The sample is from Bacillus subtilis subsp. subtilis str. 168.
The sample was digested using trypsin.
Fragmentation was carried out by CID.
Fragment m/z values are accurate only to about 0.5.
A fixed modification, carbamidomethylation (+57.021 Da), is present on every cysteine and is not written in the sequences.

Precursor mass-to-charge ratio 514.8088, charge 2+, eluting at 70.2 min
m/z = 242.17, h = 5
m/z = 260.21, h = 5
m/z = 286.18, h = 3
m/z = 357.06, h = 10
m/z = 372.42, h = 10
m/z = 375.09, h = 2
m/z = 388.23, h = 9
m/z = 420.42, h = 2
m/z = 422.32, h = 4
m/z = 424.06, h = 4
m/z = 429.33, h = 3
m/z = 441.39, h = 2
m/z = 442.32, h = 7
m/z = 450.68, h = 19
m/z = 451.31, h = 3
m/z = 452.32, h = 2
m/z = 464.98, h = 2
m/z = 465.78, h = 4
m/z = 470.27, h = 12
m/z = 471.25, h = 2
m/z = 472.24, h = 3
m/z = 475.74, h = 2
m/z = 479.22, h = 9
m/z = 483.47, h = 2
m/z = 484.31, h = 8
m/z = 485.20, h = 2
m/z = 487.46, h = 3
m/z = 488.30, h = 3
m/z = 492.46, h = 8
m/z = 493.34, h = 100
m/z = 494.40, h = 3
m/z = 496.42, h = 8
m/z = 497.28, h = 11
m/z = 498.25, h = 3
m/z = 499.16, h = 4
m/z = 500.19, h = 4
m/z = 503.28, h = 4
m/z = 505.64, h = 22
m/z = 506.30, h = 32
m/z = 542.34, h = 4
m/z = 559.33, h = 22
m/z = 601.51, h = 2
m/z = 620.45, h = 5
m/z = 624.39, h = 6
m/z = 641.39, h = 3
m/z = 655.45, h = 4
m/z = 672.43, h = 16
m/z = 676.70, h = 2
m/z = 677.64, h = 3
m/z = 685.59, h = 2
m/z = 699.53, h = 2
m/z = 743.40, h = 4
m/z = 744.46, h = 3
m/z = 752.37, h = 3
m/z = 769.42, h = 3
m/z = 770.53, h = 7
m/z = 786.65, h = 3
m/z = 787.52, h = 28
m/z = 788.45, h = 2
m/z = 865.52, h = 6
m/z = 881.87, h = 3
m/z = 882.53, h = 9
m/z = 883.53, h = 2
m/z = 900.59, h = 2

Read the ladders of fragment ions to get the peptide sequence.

The precursor ion at m/z 514.8088 carries charge 2+, so its neutral mass is 1027.603 Da.

The y series is read from the C-terminus and starts from water plus a proton (19.018):
y2 260.21: +241.19 = maybe K/Q + L/I; order not shown
y3 388.23: +128.02 = K/Q
y? 559.33: +171.10 = maybe G + N; order not shown
y? 672.43: +113.10 = L/I
y? 787.52: +115.09 = D
y? 900.59: +113.07 = L/I
Last y -> MH+ (whole peptide): 128.02 = maybe K/Q, or A + G; order not shown

b ladder (N-terminus first), start = proton (1.007):
b? 357.06: +356.05 = a gap that this step does not resolve
b? 470.27: +113.21 = L/I
b? 641.39: +171.12 = maybe G + N; order not shown
b? 882.53: +241.14 = maybe K/Q + L/I; order not shown
Remaining mass between the last b ion and MH+ - H2O: 128.07 = K/Q

Across the two ladders, b 882.53 to the complement of y 260.21: 113.12 = L/I

What the steps support is {128.02}LDL{171.12}(K/Q)L(K/Q); they leave the rest open. Mass does not tell L from I, so L stands for either.

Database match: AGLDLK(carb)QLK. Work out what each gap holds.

128.02 Da is AG, whose residues add up to 128.059.
171.12 Da is K(carb), whose residues add up to 171.101.
Total: 1027.603 Da calculated, 1027.603 Da from the precursor.

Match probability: 0.90
Peak assignments:
y2: 260.21
b4: 357.06
y3: 388.23
y7^2: 450.68
b5: 470.27
b5 isotope: 471.25
y8^2: 479.22
precursor-H2O^2: 506.30
y4-NH3: 542.34
y4: 559.33
b6-NH3: 624.39
b6: 641.39
y5-NH3: 655.45
y5: 672.43
b7-NH3: 752.37
y6-NH3: 770.53
y6: 787.52
y6 isotope: 788.45
b8-NH3: 865.52
b8: 882.53
y7: 900.59